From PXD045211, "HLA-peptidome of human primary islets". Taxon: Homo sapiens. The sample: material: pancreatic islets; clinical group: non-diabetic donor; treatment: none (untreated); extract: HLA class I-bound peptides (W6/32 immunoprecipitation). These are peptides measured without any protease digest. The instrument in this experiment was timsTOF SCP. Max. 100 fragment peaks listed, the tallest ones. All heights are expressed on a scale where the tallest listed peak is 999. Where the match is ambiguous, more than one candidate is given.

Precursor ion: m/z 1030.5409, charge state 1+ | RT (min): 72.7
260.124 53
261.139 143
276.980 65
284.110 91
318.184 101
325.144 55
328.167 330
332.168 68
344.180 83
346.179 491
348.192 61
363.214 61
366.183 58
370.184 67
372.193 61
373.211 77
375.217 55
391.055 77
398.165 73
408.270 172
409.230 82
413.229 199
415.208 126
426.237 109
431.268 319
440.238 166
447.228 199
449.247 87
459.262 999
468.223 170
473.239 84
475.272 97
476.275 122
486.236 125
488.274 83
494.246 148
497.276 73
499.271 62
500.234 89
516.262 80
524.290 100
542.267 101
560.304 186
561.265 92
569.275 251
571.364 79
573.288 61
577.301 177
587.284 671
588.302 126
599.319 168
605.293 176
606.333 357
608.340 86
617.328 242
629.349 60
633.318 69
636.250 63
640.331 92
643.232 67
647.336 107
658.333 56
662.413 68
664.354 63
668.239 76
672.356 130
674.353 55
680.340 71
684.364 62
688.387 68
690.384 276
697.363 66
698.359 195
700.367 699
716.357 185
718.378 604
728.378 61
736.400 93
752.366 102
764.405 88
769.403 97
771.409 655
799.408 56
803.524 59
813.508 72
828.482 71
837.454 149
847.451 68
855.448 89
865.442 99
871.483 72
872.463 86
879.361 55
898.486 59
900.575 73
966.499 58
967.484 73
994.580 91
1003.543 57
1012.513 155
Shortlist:
- SATPTFLFF (firm)
Modified residues: none
Elemental formula: C52H71N9O13
Monoisotopic mass: 1029.5171 Da
Precursor error: +16.0 ppm
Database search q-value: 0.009
Neutral mass: 1029.534 Da
Order not shown by the fragments: S1-A2, T5-F6
Annotation:
b3 260.124
int. PTF-H2O 328.167
int. PTF 346.179
y3 426.237
int. TPTF 447.228
int. PTFL 459.262
a6 577.301
b6-H2O 587.284
b6 605.293
int. PTFLF 606.333
y5 674.353
a7 690.384
b7-H2O 700.367
b7 718.378
y6 771.409
a8 837.454
b8 865.442
y7 872.463
precursor-H2O 1012.513